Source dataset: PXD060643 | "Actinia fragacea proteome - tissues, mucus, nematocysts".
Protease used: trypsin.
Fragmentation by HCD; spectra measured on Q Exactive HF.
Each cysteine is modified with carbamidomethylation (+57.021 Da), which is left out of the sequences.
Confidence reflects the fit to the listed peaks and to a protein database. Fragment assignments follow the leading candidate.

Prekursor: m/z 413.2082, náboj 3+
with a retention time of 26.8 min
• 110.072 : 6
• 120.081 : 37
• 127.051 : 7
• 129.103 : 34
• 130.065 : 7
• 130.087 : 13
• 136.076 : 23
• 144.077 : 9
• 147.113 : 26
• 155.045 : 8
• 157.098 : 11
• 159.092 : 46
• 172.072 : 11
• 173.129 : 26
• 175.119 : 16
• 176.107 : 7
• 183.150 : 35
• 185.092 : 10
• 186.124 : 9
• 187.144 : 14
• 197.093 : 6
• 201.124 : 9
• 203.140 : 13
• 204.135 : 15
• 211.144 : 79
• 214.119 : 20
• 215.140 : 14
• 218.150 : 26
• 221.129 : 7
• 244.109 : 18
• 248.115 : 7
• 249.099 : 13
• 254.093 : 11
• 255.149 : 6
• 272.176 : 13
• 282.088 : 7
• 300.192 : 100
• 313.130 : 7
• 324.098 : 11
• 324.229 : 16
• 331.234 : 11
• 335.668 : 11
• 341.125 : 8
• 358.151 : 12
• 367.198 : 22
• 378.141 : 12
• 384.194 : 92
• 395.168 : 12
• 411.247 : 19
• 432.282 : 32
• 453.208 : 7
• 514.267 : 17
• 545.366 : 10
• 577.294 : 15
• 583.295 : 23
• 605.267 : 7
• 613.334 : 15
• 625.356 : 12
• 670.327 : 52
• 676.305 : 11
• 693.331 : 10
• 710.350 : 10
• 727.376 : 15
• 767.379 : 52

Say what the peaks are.
y1+ +R = 175.119 | y3+ +HV = 411.247 | y5+ +GD = 583.295 | y6+ +S = 670.327 | y6++ = 335.668 | y7+ +P = 767.379 | y7++ = 384.194 | b2+ +NG = 172.072 | b3+ +W = 358.151 | b2-NH3+ = 155.045 | b3-NH3+ = 341.125 | a2+ = 144.077 | Imm-H = 110.072 | Imm-W = 159.092

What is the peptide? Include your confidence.
NGWIPSGDHVR
Posterior probability: 99%

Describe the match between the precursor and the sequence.
The calculated m/z comes out at 413.2073, for an error of +2.3 ppm.

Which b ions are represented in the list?
b2 and b3.

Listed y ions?
y1, y3, y5, y6 and y7.

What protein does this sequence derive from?
UPF0577 protein KIAA1324-like (LOC116295656, A0A6P8HVN7, Actinia tenebrosa), residues 445 to 455.